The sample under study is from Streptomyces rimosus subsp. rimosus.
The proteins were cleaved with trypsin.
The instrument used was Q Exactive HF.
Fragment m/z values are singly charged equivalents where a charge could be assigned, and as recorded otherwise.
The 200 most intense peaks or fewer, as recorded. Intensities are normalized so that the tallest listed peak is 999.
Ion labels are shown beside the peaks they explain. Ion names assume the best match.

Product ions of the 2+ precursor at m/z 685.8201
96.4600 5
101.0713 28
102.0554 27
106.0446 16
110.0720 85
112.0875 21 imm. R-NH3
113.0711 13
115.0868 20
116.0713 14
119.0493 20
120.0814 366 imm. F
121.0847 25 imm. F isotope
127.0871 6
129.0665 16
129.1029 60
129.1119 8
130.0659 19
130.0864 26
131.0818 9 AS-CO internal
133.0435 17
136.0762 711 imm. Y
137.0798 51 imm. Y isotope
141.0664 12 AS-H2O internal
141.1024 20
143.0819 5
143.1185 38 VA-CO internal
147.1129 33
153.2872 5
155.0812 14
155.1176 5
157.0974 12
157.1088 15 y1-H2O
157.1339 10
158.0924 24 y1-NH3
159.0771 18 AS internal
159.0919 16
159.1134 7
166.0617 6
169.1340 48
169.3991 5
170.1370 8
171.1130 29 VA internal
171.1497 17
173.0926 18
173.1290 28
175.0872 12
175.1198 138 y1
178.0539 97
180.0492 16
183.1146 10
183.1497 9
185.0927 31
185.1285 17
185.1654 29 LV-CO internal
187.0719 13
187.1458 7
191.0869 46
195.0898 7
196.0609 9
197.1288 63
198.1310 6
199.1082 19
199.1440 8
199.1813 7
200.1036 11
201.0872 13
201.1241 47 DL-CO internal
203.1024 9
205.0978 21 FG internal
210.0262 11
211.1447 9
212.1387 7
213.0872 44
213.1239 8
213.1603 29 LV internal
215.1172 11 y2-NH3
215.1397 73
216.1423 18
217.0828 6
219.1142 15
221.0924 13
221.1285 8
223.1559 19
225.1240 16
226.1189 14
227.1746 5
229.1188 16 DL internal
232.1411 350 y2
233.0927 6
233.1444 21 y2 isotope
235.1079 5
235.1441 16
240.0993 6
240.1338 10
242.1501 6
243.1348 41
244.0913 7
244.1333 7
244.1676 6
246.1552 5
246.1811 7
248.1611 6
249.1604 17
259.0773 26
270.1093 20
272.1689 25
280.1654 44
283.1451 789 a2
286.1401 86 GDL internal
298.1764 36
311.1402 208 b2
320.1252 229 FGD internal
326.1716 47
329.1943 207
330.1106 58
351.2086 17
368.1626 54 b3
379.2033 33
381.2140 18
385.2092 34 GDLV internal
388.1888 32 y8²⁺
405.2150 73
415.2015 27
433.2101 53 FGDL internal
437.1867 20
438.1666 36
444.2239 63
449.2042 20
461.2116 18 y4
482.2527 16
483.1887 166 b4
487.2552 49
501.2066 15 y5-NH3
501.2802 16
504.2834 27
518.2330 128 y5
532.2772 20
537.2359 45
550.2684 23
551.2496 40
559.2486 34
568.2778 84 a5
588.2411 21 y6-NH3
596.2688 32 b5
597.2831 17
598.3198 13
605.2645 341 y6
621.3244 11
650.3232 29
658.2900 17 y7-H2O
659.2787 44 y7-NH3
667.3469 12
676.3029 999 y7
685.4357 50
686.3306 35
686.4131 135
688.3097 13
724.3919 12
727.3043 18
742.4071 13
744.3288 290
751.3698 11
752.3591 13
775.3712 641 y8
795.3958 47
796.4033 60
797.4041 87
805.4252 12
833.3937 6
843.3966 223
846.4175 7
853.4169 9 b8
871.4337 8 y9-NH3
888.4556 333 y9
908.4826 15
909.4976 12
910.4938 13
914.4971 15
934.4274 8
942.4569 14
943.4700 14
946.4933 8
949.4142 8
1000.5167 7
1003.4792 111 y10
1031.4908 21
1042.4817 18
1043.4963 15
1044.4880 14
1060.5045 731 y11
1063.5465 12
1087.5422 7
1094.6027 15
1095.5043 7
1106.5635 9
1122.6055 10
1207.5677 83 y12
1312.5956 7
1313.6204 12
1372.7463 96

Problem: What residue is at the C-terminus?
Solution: Arginine (R).

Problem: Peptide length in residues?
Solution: Number of residues: 13.

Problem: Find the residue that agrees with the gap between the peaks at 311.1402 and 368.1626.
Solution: Taking the difference yields 57.0224, in agreement with glycine (G), residue mass 57.0215.

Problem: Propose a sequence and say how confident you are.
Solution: {"YFGDLVASGNDGR": 0.99}